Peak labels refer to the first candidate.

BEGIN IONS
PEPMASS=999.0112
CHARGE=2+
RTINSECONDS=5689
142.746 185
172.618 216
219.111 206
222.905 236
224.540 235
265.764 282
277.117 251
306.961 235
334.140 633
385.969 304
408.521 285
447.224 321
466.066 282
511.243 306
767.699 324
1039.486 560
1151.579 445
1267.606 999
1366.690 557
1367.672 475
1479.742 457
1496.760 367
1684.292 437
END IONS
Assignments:
b2: 277.117
b3: 334.140
b4: 447.224
y10-H2O++: 511.243
y10: 1039.486
y12: 1267.606
y13: 1366.690
y14: 1479.742
Possible peptides:
1) FEGLALVIDQFSGSGGMLR (0.90)
Mods: none
Chemical formula: C89H141N23O27S
Precursor error: -0.5 ppm
Matched intensity: 47%
Backbone bonds with an ion: 7 of 18
Source protein: Protein EMP47 (MMYC01_205271, A0A175W371)
Residues: 127-145
Taxon: Madurella mycetomatis
Neutral mass: 1996.008 Da

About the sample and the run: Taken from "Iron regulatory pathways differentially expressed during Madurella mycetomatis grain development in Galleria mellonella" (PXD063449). Sample from Madurella mycetomatis. The sample: strain: MM55; material: mycelia; treatment: iron limitation; time: 7 days; medium: iron-deplete yeast nitrogen base with glucose and glutamine, pH 6.5; extract: SDS lysate, FASP tryptic digest. The proteins had been digested by trypsin. Spectra were recorded on Q Exactive using HCD fragmentation.